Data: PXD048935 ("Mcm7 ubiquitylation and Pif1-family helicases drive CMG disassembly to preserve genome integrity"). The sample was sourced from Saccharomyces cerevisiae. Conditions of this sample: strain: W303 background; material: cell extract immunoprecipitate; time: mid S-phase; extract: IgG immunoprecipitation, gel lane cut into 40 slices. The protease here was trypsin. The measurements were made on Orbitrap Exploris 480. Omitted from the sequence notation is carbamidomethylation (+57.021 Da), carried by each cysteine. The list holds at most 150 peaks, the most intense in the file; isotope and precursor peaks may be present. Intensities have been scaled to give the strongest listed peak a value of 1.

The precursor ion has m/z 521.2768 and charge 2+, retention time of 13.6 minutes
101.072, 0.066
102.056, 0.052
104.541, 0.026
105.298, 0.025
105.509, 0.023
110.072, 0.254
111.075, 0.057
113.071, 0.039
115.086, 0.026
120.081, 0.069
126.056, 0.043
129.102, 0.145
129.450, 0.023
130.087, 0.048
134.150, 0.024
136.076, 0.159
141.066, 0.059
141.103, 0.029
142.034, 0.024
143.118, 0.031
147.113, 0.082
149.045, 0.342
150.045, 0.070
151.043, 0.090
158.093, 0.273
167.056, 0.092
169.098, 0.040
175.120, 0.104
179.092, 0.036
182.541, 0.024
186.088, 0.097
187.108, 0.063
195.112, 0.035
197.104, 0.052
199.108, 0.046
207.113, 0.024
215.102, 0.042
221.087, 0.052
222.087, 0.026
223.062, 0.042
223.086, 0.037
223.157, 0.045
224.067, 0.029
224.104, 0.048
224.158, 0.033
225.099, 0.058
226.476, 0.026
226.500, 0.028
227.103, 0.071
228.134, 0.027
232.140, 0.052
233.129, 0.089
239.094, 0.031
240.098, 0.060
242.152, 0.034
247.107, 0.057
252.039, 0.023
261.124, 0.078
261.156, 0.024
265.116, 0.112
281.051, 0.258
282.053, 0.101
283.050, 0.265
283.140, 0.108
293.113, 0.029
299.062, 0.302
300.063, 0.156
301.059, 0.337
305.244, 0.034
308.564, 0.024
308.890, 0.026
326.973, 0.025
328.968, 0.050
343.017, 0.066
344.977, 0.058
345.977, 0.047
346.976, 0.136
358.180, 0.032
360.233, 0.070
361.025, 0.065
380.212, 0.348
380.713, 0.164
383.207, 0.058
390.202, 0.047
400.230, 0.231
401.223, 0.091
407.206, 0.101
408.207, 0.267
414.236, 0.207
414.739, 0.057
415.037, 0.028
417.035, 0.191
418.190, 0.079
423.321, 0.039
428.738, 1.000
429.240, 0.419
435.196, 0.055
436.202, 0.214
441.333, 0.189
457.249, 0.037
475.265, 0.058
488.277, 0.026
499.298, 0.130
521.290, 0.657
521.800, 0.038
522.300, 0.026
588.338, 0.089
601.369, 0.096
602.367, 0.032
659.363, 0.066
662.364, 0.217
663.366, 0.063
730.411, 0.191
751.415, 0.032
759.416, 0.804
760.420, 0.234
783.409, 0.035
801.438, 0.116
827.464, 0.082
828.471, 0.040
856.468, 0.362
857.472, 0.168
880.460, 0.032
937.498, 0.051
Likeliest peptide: NAPPYVPQR (99%)
PTMs: none; Molecular formula: C47H72N14O13; Precursor error: -1.2 ppm; Backbone bonds with an ion: 6 of 8; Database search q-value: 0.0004; From protein: DNA repair protein RAD16 (RAD16, P31244); Residues: 165-173; Precursor neutral mass: 1040.539 Da
Peak labels: 175.12 y1, 400.23 y3, 499.30 y4, 662.36 y5, 759.42 y6, 380.21 y6^2+, 856.47 y7, 428.74 y7^2+, 186.09 b2, 283.14 b3, 383.21 y3-NH3, 158.09 a2, 358.18 int. PPY, 101.07 imm. Q, 136.08 imm. Y, 380.71 y6^2+ isotope, 429.24 y7^2+ isotope, 663.37 y5 isotope, 760.42 y6 isotope, 857.47 y7 isotope